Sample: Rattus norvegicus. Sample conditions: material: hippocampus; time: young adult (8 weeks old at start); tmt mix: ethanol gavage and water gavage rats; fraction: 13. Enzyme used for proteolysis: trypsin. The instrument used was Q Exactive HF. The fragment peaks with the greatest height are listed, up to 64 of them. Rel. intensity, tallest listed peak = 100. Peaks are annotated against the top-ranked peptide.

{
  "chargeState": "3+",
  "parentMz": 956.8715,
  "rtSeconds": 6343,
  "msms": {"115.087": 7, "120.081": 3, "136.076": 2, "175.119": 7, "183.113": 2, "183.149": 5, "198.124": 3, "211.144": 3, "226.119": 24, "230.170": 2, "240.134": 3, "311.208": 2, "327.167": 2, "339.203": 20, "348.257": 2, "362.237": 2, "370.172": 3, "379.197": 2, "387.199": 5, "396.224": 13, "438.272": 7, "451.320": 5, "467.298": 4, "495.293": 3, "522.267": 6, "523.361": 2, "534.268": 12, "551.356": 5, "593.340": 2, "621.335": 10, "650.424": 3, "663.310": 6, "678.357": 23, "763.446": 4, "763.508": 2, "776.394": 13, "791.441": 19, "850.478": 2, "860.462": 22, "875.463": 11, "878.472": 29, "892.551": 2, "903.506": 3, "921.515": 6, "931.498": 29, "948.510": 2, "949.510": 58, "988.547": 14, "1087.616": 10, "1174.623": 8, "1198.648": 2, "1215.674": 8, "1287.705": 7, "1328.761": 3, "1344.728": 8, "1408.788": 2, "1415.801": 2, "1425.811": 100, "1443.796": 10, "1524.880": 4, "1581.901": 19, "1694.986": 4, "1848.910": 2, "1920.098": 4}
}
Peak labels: 175.119 is y1; 387.199 is y3; 534.268 is y4; 663.310 is y5; 776.394 is y6; 875.463 is y7; 988.547 is y8; 1087.616 is y9; 1215.674 is y10; 1328.761 is y11; 1425.811 is y12; 1524.880 is y13; 1581.901 is y14; 1694.986 is y15; 1920.098 is y17; 362.237 is b1; 522.267 is b2; 621.335 is b3; 678.357 is b4; 791.441 is b5; 878.472 is b6; 949.510 is b7; 1174.623 is b9; 1287.705 is b10; 1344.728 is b11; 1443.796 is b12; 370.172 is y3-NH3; 1198.648 is y10-NH3; 1408.788 is y12-NH3; 903.506 is y16-NH3 2+; 860.462 is b6-H2O; 931.498 is b7-H2O; 593.340 is a3; 763.446 is a5; 850.478 is a6; 921.515 is a7; 1415.801 is a12; 183.149 is int. PL-CO; 198.124 is int. PQ-CO; 211.144 is int. PL; 226.119 is int. PQ; 339.203 is int. PQL; 396.224 is int. PQLG; 438.272 is int. VPLQ; 495.293 is int. PQLGV; 551.356 is int. PLQVL; 650.424 is int. PLQVLV; 120.081 is imm(F)
Matches:
  [TMTpro]-GC[Carbamidomethyl]VGLSAPQLGVPLQVLVLEFPDR - very strong, 99%
Theoretical neutral mass: 2867.5904 Da
Backbone bonds with an ion: 21 of 23
Source protein: Peptide deformylase (Pdf, F1LVY9)
Protein positions: 95-118
Precursor neutral mass: 2867.593 Da
Order not fixed by the main ion series: P8-Q9, P22-D23